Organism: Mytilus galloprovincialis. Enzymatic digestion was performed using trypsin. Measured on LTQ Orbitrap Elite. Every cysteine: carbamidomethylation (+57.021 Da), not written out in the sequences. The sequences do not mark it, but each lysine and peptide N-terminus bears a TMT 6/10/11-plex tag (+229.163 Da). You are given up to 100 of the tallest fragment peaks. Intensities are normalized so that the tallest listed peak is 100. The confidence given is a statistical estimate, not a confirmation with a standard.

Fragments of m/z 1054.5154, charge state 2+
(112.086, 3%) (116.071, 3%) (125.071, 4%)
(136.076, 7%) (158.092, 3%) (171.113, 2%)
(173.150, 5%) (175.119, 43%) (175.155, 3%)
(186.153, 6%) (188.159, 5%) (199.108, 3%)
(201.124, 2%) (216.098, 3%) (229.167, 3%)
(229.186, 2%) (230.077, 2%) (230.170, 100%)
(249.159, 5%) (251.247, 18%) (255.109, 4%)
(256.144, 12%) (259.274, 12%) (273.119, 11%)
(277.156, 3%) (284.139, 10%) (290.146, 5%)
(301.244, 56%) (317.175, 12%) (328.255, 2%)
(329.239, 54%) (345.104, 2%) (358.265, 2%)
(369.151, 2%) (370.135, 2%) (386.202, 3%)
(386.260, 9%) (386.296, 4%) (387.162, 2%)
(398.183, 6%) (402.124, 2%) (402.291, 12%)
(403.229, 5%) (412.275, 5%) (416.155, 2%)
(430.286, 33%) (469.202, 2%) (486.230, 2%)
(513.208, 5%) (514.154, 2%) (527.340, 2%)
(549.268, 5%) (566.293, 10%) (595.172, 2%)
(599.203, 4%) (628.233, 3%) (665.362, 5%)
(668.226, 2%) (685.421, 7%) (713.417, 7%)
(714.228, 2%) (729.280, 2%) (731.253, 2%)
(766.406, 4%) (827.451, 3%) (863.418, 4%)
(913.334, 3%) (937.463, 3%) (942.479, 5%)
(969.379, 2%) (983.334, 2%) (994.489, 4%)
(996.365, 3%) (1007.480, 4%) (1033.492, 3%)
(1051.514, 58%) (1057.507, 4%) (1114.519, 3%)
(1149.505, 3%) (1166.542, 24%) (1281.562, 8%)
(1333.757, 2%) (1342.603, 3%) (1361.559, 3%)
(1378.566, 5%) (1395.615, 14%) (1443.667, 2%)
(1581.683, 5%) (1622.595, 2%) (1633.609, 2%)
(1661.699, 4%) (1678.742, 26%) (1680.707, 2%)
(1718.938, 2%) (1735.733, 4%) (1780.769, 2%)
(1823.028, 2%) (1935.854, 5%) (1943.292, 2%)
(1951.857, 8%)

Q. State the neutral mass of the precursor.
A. Neutral mass: 2107.016 Da; formula: (m/z − 1.00728) × 2.

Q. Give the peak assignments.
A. 175.119 [y1], 290.146 [y2], 403.229 [y3], 566.293 [y4], 665.362 [y5], 766.406 [y6], 937.463 [y8], 994.489 [y9], 1051.514 [y10], 1166.542 [y11], 1281.562 [y12], 1395.615 [y13], 1581.683 [y14], 1678.742 [y15], 329.239 [b1], 430.286 [b2], 527.340 [b3], 713.417 [b4], 827.451 [b5], 942.479 [b6], 1057.507 [b7], 1114.519 [b8], 1342.603 [b11], 1443.667 [b12], 158.092 [y1-17], 273.119 [y2-17], 386.202 [y3-17], 549.268 [y4-17], 863.418 [y7-17], 1033.492 [y10-18], 1149.505 [y11-17], 1378.566 [y13-17], 1661.699 [y15-17], 412.275 [b2-18], 301.244 [a1], 402.291 [a2], 685.421 [a4], 171.113 [TP-28 internal], 199.108 [TP internal], 201.124 [TV internal], 216.098 [NT internal], 230.077 [ND internal], 249.159 [YL-28 internal], 256.144 [PW-28 internal], 277.156 [YL internal], 284.139 [PW internal], 345.104 [NDD internal], 398.183 [PWN internal], 402.124 [NDDG internal], 416.155 [WND internal], 513.208 [PWND internal], 628.233 [PWNDD internal], 112.086 [imm(R-17)], 136.076 [imm(Y)], 230.170 [intact tag]

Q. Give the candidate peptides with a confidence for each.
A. VTPWNDDGGGNTVYLDR
Match probability: 99%